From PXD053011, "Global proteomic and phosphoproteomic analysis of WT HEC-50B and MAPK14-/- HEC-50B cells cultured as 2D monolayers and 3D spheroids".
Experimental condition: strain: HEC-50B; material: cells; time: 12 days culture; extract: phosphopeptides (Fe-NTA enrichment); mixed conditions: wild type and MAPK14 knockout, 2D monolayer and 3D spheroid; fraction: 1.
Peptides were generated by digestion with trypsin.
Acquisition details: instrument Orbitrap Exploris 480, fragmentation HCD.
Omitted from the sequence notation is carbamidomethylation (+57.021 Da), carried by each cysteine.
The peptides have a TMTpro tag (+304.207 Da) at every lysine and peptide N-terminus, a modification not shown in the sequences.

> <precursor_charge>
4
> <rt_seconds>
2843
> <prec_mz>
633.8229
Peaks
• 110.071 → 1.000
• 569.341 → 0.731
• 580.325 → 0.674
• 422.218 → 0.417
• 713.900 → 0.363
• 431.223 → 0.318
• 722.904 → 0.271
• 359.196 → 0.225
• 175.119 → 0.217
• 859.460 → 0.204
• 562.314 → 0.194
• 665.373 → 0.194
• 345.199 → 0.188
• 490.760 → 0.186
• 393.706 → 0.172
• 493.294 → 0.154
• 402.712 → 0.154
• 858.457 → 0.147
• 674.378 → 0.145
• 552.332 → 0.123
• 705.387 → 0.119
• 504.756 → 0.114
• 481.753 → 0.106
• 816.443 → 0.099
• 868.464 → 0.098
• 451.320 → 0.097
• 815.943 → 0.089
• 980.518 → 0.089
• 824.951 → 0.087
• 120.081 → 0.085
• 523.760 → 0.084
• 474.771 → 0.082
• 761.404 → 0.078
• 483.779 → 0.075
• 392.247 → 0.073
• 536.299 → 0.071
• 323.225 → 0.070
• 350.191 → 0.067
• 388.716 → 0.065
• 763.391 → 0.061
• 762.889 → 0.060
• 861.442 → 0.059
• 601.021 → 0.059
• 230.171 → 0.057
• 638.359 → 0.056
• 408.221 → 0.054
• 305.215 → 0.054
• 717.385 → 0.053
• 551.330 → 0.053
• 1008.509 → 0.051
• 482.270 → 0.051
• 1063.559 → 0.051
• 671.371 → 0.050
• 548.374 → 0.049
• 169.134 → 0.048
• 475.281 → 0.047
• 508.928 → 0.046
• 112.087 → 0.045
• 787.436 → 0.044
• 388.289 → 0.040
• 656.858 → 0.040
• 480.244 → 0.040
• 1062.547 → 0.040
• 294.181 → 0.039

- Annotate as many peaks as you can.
  y(1) +R = 175.119; y(5) = 569.341; y(9)^2 = 523.760; y(14)^2 = 762.889; y(14)^3 = 508.928; b(1) +S = 392.247; b(2) +T = 493.294; b(3) +S = 580.325; b(4) +H = 717.385; b(4)^2 = 359.196; b(5)^2 +S = 402.712; b(6) +G = 861.442; b(6)^2 = 431.223; b(7) +F = 1008.509; b(7)^2 = 504.756; y(5)-H2O = 551.330; y(6)-H3PO4 = 638.359; y(9)-H3PO4^2 = 474.771; y(13)-H3PO4^2 = 665.373; y(14)-H3PO4^2 = 713.900; y(15)-H3PO4^2 = 787.436; y(16)-H3PO4^2 = 815.943; y(17)-H3PO4^2 = 859.460; b(2)-H2O = 475.281; b(3)-H2O = 562.314; b(4)-H2O^2 = 350.191; b(5)-H2O^2 = 393.706; b(6)-H2O^2 = 422.218; b(13)-H2O^2 = 763.391; a(3) = 552.332; a(7) = 980.518; int(PPV) = 294.181; imm. H = 110.071; imm. R-NH3 = 112.087; imm. F = 120.081; tag ion = 305.215; y(16)-H3PO4^2 13C = 816.443

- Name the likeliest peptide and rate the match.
  STSHSGFPPVANGPRS[Phospho]PPSLR
Est. probability: 98%
Could also be: none found

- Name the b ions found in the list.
  b1, b2, b3, b4, b5, b6 and b7.

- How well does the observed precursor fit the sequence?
  By calculation the m/z is 633.8224, which means an error of +0.7 ppm.